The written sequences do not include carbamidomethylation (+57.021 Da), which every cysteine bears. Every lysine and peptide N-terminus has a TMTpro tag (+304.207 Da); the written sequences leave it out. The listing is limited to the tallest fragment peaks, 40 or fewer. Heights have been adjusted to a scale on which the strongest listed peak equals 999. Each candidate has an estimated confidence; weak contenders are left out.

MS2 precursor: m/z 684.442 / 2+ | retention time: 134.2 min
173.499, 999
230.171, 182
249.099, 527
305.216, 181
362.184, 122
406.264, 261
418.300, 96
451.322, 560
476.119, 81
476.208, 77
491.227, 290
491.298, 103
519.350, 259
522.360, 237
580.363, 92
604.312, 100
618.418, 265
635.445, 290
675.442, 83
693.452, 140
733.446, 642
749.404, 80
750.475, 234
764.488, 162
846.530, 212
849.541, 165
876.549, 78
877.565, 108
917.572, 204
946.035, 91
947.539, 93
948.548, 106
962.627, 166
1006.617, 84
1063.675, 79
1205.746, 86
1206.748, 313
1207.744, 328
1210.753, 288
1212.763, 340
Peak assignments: 733.45 [b4], 451.32 [y1], 635.45 [y3], 618.42 [b3], 406.26 [b1], 519.35 [b2], 522.36 [y2], 750.48 [y4], 846.53 [b5], 917.57 [b6], 305.22 [whole tag], 962.63 [y6], 849.54 [y5], 675.44 [prec-H2O²⁺]
Proposed peptides:
  TLVDIAK, probability 98%
Elemental formula: C50[13C]14H112N10[15N]4O17 | Cleavages seen: 6 of 6 | Neutral mass: 1366.869 Da | Order not fixed by the main ion series: none

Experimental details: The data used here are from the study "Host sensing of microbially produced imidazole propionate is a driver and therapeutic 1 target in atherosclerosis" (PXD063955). Organism of origin: Mus musculus. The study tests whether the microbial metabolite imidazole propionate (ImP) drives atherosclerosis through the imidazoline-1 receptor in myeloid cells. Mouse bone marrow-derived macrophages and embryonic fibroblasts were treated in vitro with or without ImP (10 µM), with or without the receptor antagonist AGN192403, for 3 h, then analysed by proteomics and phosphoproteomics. Digestion protease: trypsin. Data were collected with HCD fragmentation on Orbitrap Fusion.